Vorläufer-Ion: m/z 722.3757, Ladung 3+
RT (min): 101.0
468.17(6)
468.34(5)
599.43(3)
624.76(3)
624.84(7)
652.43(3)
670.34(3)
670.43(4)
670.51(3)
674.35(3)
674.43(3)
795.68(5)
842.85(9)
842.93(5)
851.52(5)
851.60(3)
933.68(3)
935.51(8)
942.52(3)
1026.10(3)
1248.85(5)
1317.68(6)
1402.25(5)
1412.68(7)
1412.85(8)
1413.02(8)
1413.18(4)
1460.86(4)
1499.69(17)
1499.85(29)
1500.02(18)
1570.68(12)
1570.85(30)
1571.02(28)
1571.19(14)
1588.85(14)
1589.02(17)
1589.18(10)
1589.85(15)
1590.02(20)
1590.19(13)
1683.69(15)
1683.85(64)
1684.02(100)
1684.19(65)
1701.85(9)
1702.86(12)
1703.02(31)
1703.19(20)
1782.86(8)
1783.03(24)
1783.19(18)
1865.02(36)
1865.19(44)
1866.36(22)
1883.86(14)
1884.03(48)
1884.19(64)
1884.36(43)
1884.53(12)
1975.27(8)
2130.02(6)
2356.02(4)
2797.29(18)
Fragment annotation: 1248.85: y11; 624.84: y11²⁺; 674.43: y12²⁺ +V; 1460.86: y13 +L; 1590.02: y14 +E; 795.68: y14²⁺; 1703.02: y15 +I; 933.68: y16²⁺ +Y; 1026.10: y18²⁺ +GQ
Sequence: NGQYIELVGTFN[+0.9840]PLKDEVK (speculative, 30%); or anything else (fair, 70%)

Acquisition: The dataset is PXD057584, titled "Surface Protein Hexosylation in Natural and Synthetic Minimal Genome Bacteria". The study's record names Mycoplasmoides genitalium G37 and Mycoplasma mycoides subsp. capri str. GM12. Stationary-phase cells grown in SP4 with maltose, PBS-washed, osmotically lysed, membranes pelleted at 36,000 x g; Rapigest, reduction/alkylation, trypsin/Lys-C digest, C18 cleanup; nanoLC C18 on Orbitrap Velos Pro, top-18 CID DDA. Experimental condition: strain: JCVI-Syn3A; material: membrane-enriched cell fraction; genotype: synthetic minimal genome; medium: SP4 medium with 3 mg/mL maltose; time: stationary phase; extract: trypsin/Lys-C digest, C18 cleanup. The peptides come from proteins digested with trypsin. The spectra were recorded on LTQ Orbitrap Velos Pro. The fragment scans are low resolution (about ±0.5 m/z).